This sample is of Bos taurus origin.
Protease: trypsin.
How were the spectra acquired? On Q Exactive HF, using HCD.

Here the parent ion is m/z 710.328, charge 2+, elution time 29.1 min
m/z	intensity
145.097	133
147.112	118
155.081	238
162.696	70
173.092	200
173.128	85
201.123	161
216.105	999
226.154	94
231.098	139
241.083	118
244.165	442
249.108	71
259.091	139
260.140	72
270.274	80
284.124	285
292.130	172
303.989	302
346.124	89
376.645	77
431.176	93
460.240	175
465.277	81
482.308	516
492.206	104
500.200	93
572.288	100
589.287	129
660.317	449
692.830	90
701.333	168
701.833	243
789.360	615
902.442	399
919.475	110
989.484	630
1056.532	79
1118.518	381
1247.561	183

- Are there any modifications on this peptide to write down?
  No reportable modification.

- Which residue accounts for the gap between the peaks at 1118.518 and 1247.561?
  The gap amounts to 129.043; the matching residue is glutamate (E) at residue mass 129.043.

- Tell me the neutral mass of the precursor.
  1418.641 Da. Working: subtract the proton mass 1.00728 from the m/z, then multiply by 2.

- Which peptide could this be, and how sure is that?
  ATEESLEAESEPK
Confidence in the match: 99%

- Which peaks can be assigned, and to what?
  a2: 145.097
y1: 147.112
b2-H2O: 155.081
b2: 173.092
int(SL-CO): 173.128
int(SL): 201.123
y2-H2O: 226.154
int(TE): 231.098
int(EE-H2O): 241.083
y2: 244.165
int(EE): 259.091
b3-H2O: 284.124
int(EES): 346.124
b4: 431.176
y4: 460.240
b5-H2O: 500.200
y5: 589.287
y6: 660.317
y7: 789.360
y8: 902.442
y9: 989.484
y10: 1118.518
y11: 1247.561

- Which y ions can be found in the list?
  y1, y2, y4, y5, y6, y7, y8, y9, y10 and y11.

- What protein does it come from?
  Eukaryotic translation initiation factor 4 gamma 3 (EIF4G3, A0A3Q1M1I5), residues 829 to 841.

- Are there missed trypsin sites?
  It has none.